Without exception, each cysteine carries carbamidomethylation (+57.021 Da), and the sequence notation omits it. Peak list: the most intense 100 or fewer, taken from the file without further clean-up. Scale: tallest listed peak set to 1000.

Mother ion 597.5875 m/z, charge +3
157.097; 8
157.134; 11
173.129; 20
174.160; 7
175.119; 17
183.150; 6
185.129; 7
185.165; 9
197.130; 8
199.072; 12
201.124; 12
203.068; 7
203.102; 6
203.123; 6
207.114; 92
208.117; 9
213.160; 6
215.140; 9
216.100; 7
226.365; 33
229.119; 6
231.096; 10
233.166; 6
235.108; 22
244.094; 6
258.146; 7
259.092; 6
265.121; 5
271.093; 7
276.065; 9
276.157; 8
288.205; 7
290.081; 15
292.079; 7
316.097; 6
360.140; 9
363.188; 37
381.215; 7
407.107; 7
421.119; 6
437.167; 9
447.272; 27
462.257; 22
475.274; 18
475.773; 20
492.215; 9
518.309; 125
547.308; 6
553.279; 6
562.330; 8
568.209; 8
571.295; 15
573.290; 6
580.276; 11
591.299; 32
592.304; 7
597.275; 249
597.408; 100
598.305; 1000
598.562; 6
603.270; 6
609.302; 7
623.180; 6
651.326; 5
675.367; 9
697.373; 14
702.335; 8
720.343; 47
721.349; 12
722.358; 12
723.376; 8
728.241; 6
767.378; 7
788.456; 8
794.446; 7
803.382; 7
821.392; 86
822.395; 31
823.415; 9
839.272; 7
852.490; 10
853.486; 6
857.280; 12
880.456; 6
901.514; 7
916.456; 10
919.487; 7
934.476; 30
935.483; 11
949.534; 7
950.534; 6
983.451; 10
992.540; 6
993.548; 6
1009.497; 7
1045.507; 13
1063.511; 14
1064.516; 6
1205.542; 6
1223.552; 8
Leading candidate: AYSDMCELTEEVSEK (prob. 0.99)
Mods: only the fixed ones; Molecular formula: C73H115N17O31S2; Theoretical neutral mass: 1789.7386 Da; Source protein: Regulator of microtubule dynamics protein 3 (RMDN3, Q96TC7); Organism: Homo sapiens; Precursor neutral mass: 1789.741 Da; Order taken from the database: A1-Y2, S3-D4, E14-K15
Peak identities:
207.114 a2
208.117 a2+i
235.108 b2
258.146 y2-H2O
276.157 y2
360.140 internal-TEE
363.188 y3
407.107 internal-DMC
437.167 b4
462.257 y4
568.209 b5
573.290 y5-H2O
591.299 y5
592.304 y5+i
603.270 y10-H2O²⁺
702.335 y6-H2O
720.343 y6
721.349 y6+i
728.241 b6
803.382 y7-H2O
821.392 y7
822.395 y7+i
839.272 b7-H2O
857.280 b7
916.456 y8-H2O
934.476 y8
935.483 y8+i
1045.507 y9-H2O
1063.511 y9
1064.516 y9+i
1205.542 y10-H2O
1223.552 y10

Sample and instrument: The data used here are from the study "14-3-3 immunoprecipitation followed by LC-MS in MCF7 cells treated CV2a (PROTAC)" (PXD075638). The analysed material came from Homo sapiens. Sample details: strain: MCF7; material: cells; extract: pan-14-3-3 immunoprecipitation. enzyme=trypsin. Tandem mass spectra were obtained on Orbitrap Exploris 480 by means of HCD fragmentation.